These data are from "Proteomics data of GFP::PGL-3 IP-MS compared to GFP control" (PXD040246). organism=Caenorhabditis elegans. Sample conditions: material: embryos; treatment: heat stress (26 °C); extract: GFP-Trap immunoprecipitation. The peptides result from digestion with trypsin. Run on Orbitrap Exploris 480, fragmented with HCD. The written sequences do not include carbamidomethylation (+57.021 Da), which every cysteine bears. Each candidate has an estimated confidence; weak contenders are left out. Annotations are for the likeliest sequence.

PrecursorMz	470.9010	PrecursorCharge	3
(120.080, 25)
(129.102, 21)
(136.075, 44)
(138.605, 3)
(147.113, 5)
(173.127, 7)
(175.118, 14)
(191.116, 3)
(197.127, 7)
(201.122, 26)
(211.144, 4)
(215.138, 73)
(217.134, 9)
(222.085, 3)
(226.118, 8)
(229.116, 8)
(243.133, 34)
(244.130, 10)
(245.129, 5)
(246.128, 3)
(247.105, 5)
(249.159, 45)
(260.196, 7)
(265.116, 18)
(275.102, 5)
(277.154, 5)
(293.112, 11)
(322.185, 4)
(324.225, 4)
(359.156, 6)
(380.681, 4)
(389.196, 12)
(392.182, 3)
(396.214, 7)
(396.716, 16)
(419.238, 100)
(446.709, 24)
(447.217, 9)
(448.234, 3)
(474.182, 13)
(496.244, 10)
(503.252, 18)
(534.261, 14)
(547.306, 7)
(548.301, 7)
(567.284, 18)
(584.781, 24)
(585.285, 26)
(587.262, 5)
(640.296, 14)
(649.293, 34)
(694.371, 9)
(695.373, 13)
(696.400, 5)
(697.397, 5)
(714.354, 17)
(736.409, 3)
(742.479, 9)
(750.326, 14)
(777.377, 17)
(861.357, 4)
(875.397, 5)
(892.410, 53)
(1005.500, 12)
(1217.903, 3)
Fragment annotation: {"Imm-F": 120.080, "Imm-Y": 136.075, "y(1)": 175.118, "int ID-CO": 201.122, "a(2)": 215.138, "int PF-CO": 217.134, "int ID": 229.116, "b(2)": 243.133, "int PF": 245.129, "int YI-CO": 249.159, "int EY-CO": 265.116, "int EY-H2O": 275.102, "int YI": 277.154, "int EY": 293.112, "y(2)": 322.185, "int DKD": 359.156, "y(6)-NH3++": 380.681, "y(6)++": 389.196, "int YID": 392.182, "y(3)": 419.238, "y(7)++": 446.709, "int DKDD": 474.182, "y(8)++": 503.252, "y(4)": 534.261, "y(9)++": 584.781, "y(9)++ iso1": 585.285, "y(10)-H2O++": 640.296, "y(5)": 649.293, "y(6)": 777.377, "y(7)-NH3": 875.397, "y(7)": 892.410, "y(8)": 1005.500}
First choice: LEYIDKDDPFR - 0.99
PTMs: none | Molecular formula: C64H95N15O21 | Monoisotopic mass: 1409.6827 Da | Precursor error: -1.1 ppm | Matched intensity: 74% | Cleavages seen: 9 of 10 | Neutral mass: 1409.681 Da